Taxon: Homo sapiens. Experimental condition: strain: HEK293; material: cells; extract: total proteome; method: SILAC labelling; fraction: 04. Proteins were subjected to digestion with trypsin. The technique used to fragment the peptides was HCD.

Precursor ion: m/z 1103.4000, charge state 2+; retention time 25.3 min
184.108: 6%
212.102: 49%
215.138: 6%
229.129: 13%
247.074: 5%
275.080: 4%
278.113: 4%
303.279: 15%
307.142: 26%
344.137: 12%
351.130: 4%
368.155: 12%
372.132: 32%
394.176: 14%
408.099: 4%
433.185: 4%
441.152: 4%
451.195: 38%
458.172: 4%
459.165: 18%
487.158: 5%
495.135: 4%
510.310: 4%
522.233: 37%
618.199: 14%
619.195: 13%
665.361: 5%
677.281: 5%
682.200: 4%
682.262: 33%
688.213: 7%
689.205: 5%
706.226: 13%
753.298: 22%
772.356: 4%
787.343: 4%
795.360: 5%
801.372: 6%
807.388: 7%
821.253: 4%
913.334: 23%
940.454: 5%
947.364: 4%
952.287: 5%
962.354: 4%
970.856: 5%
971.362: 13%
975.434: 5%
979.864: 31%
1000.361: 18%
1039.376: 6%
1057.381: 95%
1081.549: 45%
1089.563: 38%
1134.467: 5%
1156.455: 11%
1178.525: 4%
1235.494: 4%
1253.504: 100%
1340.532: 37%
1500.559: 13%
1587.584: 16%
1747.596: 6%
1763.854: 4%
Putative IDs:
  MDPNC[Carbamidomethyl]SC[Carbamidomethyl]SPVGSC[Carbamidomethyl]AC[Carbamidomethyl]AGSC[Carbamidomethyl]K picked at isotope +1 (0.90)
Calculated mass: 2203.7883 Da
Explained intensity: 74%
Bond coverage: 16 of 19
From protein: Metallothionein-1X (MT1X, P80297)
Residues: 1-20
Protein's organism: Homo sapiens
Neutral mass: 2204.785 Da (M+1 peak)
Stretches of unproven order: M1-D2, P3-N4, C19-K20
Peak assignments: 307.142 [y2+ +C[Carbamidomethyl]K]; 394.176 [y3+ +S]; 451.195 [y4+ +G]; 522.233 [y5+ +A]; 682.262 [y6+ +C[Carbamidomethyl]]; 753.298 [y7+ +A]; 913.334 [y8+ +C[Carbamidomethyl]]; 1000.361 [y9+ +S]; 1057.381 [y10+ +G]; 1156.455 [y11+ +V]; 1253.504 [y12+ +P]; 1340.532 [y13+ +S]; 1500.559 [y14+ +C[Carbamidomethyl]]; 1587.584 [y15+ +S]; 979.864 [y18++ +PNC[Carbamidomethyl]]; 247.074 [b2+ +MD]; 458.172 [b4+ +PN]; 618.199 [b5+ +C[Carbamidomethyl]]; 952.287 [b8+ +SC[Carbamidomethyl]S]; 433.185 [y4-H2O+]; 1039.376 [y10-H2O+]; 1235.494 [y12-H2O+]; 970.856 [y18-H2O++]; 184.108 [internal PN-CO]; 212.102 [internal PN]; 275.080 [internal NC[Carbamidomethyl]]; 372.132 [internal PNC[Carbamidomethyl]]; 408.099 [internal C[Carbamidomethyl]SC[Carbamidomethyl]]; 459.165 [internal PNC[Carbamidomethyl]S]; 487.158 [internal DPNC[Carbamidomethyl]]; 495.135 [internal C[Carbamidomethyl]SC[Carbamidomethyl]S]; 619.195 [internal PNC[Carbamidomethyl]SC[Carbamidomethyl]]; 706.226 [internal PNC[Carbamidomethyl]SC[Carbamidomethyl]S]; 971.362 [y18-H2O++ M+1]